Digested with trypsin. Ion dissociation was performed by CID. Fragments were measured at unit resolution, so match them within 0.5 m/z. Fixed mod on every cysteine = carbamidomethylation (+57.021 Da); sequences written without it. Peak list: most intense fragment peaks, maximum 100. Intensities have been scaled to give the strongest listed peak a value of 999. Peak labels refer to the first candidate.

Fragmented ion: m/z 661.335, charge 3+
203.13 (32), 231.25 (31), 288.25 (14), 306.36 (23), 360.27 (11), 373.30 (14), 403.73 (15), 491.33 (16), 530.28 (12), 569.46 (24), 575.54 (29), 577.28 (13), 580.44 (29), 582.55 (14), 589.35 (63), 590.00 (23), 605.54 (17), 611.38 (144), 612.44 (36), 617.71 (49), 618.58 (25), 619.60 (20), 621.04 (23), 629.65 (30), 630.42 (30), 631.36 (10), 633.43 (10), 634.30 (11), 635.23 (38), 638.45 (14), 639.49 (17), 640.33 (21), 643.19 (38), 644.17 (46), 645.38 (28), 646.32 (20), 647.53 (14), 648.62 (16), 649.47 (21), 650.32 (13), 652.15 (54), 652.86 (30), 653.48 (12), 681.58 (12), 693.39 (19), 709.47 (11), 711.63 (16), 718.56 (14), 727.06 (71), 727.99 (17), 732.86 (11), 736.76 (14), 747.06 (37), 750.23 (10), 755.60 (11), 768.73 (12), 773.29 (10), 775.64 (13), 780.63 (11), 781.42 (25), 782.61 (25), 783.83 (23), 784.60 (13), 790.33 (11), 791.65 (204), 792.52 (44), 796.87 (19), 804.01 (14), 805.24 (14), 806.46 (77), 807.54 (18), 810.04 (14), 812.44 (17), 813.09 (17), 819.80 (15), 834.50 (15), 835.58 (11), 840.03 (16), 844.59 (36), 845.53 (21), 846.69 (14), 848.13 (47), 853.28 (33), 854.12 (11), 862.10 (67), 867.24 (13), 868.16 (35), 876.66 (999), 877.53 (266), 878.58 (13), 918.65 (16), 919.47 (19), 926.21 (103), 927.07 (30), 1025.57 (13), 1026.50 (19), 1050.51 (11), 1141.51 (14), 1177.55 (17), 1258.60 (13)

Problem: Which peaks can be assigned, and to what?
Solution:
a2: 203.13
b2: 231.25
y5++: 306.36
y10++: 569.46
y5: 611.38
y5 isotope: 612.44
y13++: 727.06
y7: 781.42
y14++ or b15-H2O++: 791.65
y15++: 848.13
y16++: 876.66
y17++: 926.21

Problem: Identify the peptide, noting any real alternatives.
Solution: MVGLEDTVLENGIPMHAR (0.99)

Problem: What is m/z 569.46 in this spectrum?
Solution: m/z 569.46 = y10++; the last 10 residues (LENGIPMHAR), charge 2+.

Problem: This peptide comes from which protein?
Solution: Kynurenine 3-monooxygenase (KMO, K1Q2T3), residues 65 to 82.